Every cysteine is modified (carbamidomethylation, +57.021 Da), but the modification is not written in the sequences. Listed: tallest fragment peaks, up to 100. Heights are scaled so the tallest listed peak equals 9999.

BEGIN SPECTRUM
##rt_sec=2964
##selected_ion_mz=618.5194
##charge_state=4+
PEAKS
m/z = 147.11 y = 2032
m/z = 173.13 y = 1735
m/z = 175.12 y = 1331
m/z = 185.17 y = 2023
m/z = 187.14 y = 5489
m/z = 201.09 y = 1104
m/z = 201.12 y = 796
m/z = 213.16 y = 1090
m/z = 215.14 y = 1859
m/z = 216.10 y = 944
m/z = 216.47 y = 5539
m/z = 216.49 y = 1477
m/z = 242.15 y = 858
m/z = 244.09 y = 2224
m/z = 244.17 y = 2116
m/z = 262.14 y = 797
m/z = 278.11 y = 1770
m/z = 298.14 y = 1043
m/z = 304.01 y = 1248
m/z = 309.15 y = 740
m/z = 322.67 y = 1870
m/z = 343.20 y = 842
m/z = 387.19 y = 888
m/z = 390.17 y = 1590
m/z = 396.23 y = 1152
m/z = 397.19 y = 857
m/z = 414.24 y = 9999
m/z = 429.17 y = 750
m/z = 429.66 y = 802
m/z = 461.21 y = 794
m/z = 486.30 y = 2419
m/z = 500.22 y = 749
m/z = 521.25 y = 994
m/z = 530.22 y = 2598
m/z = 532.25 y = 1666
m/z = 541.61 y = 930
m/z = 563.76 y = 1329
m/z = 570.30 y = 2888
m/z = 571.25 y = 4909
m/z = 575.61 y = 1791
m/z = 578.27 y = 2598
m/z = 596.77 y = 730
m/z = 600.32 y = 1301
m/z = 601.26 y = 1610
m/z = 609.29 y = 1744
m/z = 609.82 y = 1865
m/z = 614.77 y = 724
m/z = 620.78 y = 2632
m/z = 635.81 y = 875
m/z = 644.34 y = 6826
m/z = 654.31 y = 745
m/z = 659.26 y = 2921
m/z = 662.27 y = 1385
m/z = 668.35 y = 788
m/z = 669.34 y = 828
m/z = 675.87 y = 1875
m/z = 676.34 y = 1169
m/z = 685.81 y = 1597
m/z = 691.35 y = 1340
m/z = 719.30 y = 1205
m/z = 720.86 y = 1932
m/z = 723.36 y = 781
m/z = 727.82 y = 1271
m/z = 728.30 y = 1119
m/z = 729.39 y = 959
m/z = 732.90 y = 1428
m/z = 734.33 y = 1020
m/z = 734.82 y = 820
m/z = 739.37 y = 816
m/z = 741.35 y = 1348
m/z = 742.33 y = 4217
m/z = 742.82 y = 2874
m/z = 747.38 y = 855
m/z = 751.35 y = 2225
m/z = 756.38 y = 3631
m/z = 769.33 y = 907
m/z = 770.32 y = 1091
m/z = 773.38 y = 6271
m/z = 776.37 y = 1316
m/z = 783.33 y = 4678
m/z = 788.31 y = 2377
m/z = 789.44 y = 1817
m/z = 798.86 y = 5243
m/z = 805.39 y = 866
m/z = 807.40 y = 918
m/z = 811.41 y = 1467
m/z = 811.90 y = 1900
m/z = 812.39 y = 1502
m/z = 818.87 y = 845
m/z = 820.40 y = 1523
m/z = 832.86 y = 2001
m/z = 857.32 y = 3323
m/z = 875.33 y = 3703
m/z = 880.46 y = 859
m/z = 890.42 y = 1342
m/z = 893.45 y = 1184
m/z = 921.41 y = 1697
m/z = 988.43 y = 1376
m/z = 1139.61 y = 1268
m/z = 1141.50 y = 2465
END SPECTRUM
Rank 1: none found
Neutral mass: 2470.048 Da

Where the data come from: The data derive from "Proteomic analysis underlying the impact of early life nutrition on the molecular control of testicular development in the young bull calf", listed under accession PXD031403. Biological source: Bos taurus. Enzymatic digestion was performed using trypsin. Fragmentation: HCD; instrument: Q Exactive.